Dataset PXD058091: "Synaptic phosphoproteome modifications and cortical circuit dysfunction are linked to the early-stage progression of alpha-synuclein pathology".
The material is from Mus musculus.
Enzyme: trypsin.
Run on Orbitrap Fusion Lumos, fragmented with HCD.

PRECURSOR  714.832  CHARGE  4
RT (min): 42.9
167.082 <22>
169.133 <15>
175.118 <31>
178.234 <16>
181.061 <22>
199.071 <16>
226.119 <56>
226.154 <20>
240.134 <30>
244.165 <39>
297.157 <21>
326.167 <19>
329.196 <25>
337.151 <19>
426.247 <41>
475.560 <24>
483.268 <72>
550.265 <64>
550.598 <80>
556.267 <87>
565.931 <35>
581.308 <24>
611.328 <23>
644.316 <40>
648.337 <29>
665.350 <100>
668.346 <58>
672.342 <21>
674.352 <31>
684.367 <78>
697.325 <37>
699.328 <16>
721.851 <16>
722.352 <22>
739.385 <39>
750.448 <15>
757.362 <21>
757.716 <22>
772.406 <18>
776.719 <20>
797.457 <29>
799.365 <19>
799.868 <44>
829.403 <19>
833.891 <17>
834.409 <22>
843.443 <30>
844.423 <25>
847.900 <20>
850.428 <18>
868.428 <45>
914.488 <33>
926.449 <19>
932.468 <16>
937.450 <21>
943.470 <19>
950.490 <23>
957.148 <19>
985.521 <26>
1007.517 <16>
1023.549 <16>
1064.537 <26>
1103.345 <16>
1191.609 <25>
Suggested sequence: ELHYGREESGEQLS[Phospho]PPVEAGQGPPGR
Posterior probability: 55%
Other candidates: ELHYGREES[Phospho]GEQLSPPVEAGQGPPGR (30%)
Organism: Mus musculus
Neutral mass: 2855.299 Da
Peak identities for the first candidate:
y1+ +R: 175.118
y3+ +PG: 329.196
y4+ +P: 426.247
y5+ +G: 483.268
y6+ +Q: 611.328
y7+ +G: 668.346
y8+ +A: 739.385
y9+ +E: 868.428
y11+ +PV: 1064.537
y12++ +P: 581.308
y7-NH3++: 326.167
y8-NH3+: 722.352
y9-H2O+: 850.428
y19-H3PO4++: 937.450
b14-H3PO4++: 799.365
b15-H3PO4++: 847.900